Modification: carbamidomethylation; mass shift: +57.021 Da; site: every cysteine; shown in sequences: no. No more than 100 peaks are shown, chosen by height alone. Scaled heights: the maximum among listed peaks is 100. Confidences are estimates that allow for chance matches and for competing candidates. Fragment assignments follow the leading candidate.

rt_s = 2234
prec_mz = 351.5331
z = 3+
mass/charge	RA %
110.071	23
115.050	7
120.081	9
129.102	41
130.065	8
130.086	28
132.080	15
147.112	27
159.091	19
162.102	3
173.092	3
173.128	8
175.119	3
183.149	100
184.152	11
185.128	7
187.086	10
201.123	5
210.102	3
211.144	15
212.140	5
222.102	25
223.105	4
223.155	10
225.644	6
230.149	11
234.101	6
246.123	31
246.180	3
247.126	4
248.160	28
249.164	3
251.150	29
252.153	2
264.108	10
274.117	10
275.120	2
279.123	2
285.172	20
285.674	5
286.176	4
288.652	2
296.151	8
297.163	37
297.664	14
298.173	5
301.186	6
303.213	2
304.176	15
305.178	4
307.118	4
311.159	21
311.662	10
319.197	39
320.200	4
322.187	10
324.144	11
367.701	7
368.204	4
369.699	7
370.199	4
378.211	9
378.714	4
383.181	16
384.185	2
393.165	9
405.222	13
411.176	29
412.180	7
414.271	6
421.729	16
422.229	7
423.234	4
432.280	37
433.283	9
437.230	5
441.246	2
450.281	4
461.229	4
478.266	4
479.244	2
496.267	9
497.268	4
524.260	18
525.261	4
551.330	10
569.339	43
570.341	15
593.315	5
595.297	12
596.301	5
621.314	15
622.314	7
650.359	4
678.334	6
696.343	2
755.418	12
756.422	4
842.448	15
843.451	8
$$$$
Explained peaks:
147.112 → y1
248.160 → y2
319.197 → y3
432.280 → y4
569.339 → y5
285.172 → y5²⁺
755.418 → y6
378.211 → y6²⁺
842.448 → y7
421.729 → y7²⁺
478.266 → y8²⁺
211.144 → b2
298.173 → b3
621.314 → b5
311.159 → b5²⁺
367.701 → b6²⁺
129.102 → y1-H2O
130.086 → y1-NH3
230.149 → y2-H2O
301.186 → y3-H2O
414.271 → y4-H2O
551.330 → y5-H2O
369.699 → y6-NH3²⁺
183.149 → a2
593.315 → a5
173.092 → int. AT
173.128 → int. IS-CO
185.128 → int. LA
201.123 → int. IS
223.155 → int. HL-CO
246.123 → int. SW-CO
251.150 → int. HL
274.117 → int. SW
286.176 → int. LAT
296.151 → int. WH-CO
322.187 → int. HLA
324.144 → int. WH
393.165 → int. SWH-H2O
411.176 → int. SWH
423.234 → int. HLAT
437.230 → int. WHL
524.260 → int. ISWH
110.071 → Imm-H
159.091 → Imm-W
184.152 → a2 13C
247.126 → int. SW-CO 13C
249.164 → y2 13C
252.153 → int. HL 13C
275.120 → int. SW 13C
285.674 → y5²⁺ 13C
311.662 → b5²⁺ 13C
320.200 → y3 13C
368.204 → b6²⁺ 13C
370.199 → y6-NH3²⁺ 13C
378.714 → y6²⁺ 13C
412.180 → int. SWH 13C
422.229 → y7²⁺ 13C
433.283 → y4 13C
525.261 → int. ISWH 13C
570.341 → y5 13C
622.314 → b5 13C
756.422 → y6 13C
843.451 → y7 13C
Likeliest peptide: PISWHLATK
Estimated confidence: near certain
Calculated mass: 1051.5815 Da
Precursor error: -3.8 ppm
Share of listed intensity explained: 76%
Source protein: Butyrophilin-like protein 8 (BTNL8, Q6UX41)
Position in protein: 230-238
Organism: Homo sapiens
Order taken from the database: none

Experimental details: The sample derives from Homo sapiens. The technique used to fragment the peptides was HCD.